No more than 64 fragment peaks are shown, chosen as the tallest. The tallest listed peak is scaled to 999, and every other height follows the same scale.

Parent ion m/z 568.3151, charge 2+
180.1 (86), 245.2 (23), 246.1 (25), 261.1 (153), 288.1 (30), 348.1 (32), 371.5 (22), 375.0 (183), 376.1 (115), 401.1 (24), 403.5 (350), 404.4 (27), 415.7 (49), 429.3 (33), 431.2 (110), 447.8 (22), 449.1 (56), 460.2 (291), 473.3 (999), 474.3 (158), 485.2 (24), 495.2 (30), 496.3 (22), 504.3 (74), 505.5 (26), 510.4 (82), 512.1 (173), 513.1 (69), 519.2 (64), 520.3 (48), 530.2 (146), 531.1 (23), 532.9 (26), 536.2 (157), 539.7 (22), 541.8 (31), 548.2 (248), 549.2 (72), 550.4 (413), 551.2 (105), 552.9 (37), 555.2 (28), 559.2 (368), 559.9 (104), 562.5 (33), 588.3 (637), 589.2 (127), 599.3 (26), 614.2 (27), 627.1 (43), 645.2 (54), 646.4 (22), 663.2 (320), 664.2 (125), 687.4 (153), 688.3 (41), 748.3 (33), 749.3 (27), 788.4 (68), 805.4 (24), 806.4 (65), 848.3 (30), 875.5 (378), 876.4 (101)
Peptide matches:
1. LM(ox)STVDPK(tmt)	99%
Formula: C46[13C]4H87N10[15N]O16S
Monoisotopic mass: 1134.6158 Da
Bonds covered: 5 of 7
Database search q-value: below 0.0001
Protein match: Serine/arginine-rich splicing factor 11 (SRSF11, Q05519)
Location: 190-197
Organism: Homo sapiens
Labelled peaks: 473.3 y2 +PK(tmt); 588.3 y3 +D; 687.4 y4 +V; 788.4 y5 +T; 875.5 y6 +S; 261.1 b2 +LM(ox); 348.1 b3 +S; 449.1 b4 +T; 548.2 b5 +V; 663.2 b6 +D; 431.2 b4-H2O; 530.2 b5-H2O; 645.2 b6-H2O; 559.2 parent-H2O 2+; 474.3 y2 iso1; 531.1 b5-H2O iso1; 549.2 b5 iso1; 589.2 y3 iso1; 646.4 b6-H2O iso1; 664.2 b6 iso1; 688.3 y4 iso1; 876.4 y6 iso1

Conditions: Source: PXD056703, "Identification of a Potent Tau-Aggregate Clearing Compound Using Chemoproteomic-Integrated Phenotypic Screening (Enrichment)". Organism(s): Homo sapiens. Sample details: strain: SH-SY5Y; material: cell lysate; extract: streptavidin enrichment of probe-labelled proteins. Proteins were subjected to digestion with trypsin. The peptide ions were fragmented by CID; the mass spectrometer was Orbitrap Fusion Lumos. Fragment tolerance: 0.5 m/z.